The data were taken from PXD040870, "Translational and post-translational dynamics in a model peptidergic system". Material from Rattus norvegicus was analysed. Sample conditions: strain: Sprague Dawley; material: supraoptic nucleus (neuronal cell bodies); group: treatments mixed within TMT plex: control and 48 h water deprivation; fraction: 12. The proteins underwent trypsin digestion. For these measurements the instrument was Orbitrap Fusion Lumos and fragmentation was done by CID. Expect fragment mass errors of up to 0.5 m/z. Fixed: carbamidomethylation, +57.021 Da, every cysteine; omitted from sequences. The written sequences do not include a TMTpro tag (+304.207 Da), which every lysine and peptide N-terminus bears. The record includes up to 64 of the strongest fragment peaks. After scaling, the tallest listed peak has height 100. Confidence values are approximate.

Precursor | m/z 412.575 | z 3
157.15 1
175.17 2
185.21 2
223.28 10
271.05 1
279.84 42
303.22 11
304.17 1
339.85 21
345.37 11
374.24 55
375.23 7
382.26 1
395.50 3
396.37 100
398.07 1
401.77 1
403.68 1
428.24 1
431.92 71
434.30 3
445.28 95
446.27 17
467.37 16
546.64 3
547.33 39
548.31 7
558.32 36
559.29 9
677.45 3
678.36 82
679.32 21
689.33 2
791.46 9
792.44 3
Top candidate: EIMIAAQR (confidence 99%)
Formula: C47[13C]7H95N13[15N]2O15S | Share of listed intensity explained: 97% | Cleavages seen: 7 of 7 | Protein: Cytochrome c oxidase subunit 5B, mitochondrial (Cox5b, P12075) | Position in protein: 50-57 | Protein's organism: Rattus norvegicus | Observed mass: 1234.703 Da | Order not fixed by the main ion series: none
Interpreted peaks: 175.17 (y1) | 223.28 (y4²⁺) | 279.84 (y5²⁺) | 303.22 (y2) | 339.85 (b3²⁺) | 345.37 (y6²⁺) | 374.24 (y3) | 375.23 (y3+i) | 396.37 (b4²⁺) | 431.92 (b5²⁺) | 434.30 (b1) | 445.28 (y4) | 446.27 (y4+i) | 467.37 (b6²⁺) | 547.33 (b2) | 548.31 (b2+i) | 558.32 (y5) | 559.29 (y5+i) | 678.36 (b3) | 679.32 (b3+i) | 689.33 (y6) | 791.46 (b4) | 792.44 (b4+i)